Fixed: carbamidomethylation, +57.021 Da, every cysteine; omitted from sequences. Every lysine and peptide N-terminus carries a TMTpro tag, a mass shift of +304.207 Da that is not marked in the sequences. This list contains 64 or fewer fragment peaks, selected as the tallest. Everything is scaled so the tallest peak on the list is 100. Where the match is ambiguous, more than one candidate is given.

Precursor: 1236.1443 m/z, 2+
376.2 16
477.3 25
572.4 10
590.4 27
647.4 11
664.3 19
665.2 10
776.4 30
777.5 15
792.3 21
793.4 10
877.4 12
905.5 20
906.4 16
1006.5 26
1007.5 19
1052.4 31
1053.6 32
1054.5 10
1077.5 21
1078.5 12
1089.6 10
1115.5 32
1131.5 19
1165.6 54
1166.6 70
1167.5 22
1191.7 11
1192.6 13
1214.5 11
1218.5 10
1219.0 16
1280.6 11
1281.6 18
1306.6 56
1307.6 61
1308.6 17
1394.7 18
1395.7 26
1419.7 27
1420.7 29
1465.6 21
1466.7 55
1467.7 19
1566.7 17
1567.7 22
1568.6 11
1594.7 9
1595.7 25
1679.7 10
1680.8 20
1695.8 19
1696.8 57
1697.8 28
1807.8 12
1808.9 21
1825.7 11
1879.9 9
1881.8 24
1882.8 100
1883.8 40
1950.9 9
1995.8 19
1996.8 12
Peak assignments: 664.3 (y6); 792.3 (y7); 905.5 (y8); 1052.4 (y9); 1165.6 (y10); 1280.6 (y11); 1394.7 (y12); 1465.6 (y13); 1594.7 (y14); 1695.8 (y15); 1881.8 (y17); 376.2 (b1); 477.3 (b2); 590.4 (b3); 647.4 (b4); 776.4 (b5); 877.4 (b6); 1006.5 (b7); 1077.5 (b8); 1191.7 (b9); 1306.6 (b10); 1419.7 (b11); 1566.7 (b12); 1679.7 (b13); 572.4 (b3-18); 1807.8 (b14 or y16-17); 665.2 (y6 isotope); 777.5 (b5 isotope); 793.4 (y7 isotope); 1007.5 (b7 isotope); 1078.5 (b8 isotope); 1420.7 (b11 isotope)
Best candidate: ATIGETEANDIFLQAAEAFR, probability 0.99
Formula: C103[13C]7H172N26[15N]2O36
Error: +3.1 ppm
Bonds covered: 14 of 19
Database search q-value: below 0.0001
Protein: Aromatic amino acid aminotransferase (pat, A0A291QBL9)
Location: 337-356
Taxon: Streptomyces formicae
Neutral mass: 2470.274 Da
Order not fixed by the main ion series: A15-R20

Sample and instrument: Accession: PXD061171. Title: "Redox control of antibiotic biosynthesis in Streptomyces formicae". The sample was prepared from Streptomyces formicae. The sample: material: whole-cell biomass; medium: SFM agar; time: 5 days growth. Proteins were cut into peptides with trypsin. Instrument: Orbitrap Eclipse; fragmentation: CID. Fragment tolerance: 0.5 m/z.